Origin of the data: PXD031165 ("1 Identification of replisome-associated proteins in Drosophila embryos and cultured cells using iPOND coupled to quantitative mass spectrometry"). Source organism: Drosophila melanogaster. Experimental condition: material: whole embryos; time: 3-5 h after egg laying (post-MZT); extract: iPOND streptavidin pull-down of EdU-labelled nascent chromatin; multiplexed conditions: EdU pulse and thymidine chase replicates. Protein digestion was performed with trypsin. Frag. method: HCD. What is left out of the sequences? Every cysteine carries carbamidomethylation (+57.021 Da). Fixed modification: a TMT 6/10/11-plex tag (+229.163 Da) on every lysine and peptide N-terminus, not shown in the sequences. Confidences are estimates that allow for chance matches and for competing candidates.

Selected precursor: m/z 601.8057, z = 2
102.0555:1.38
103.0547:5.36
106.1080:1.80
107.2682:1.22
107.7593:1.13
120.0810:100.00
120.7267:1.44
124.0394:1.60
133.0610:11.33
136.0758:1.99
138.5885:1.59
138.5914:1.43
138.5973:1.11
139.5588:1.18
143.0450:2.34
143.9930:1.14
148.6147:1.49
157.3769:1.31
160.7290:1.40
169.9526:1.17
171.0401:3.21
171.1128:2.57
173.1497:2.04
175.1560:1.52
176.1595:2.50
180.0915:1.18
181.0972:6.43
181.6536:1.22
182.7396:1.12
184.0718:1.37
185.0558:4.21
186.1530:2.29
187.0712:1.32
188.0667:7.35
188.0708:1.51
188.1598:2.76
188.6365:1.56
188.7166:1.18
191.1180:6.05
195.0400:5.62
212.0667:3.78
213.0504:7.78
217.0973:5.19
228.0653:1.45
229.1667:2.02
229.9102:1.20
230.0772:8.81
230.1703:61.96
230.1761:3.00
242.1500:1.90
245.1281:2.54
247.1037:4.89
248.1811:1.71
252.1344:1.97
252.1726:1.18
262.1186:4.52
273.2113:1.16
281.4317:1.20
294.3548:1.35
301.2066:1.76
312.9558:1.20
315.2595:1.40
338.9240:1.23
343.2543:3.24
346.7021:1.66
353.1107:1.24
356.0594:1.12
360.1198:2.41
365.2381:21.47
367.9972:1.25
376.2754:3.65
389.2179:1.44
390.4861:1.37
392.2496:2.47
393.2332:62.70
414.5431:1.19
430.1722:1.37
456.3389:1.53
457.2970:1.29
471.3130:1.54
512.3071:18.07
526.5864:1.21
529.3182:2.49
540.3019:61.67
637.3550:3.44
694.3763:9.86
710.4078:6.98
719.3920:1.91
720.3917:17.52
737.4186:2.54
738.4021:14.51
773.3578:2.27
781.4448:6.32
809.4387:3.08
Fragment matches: {"133.0610": "y1+", "247.1037": "y2+", "393.2332": "b1+", "540.3019": "b2+", "637.3550": "b3+", "738.4021": "b4+", "809.4387": "b5+", "230.0772": "y2-NH3+", "720.3917": "b4-H2O+", "365.2381": "a1+", "512.3071": "a2+", "710.4078": "a4+", "781.4448": "a5+", "245.1281": "int(FP)", "262.1186": "int(FN)", "120.0810": "Imm-F", "136.0758": "Imm-Y", "230.1703": "whole tag"}
Rank 1: YFPTAFNN [firm, 99%]
PTMs: only the fixed ones; Formula: C55[13C]4H80N11[15N]O15; Calculated mass: 1201.5971 Da; Error: -0.2 ppm; Explained intensity: 70%; Backbone bonds with an ion: 7 of 7; Observed mass: 1201.597 Da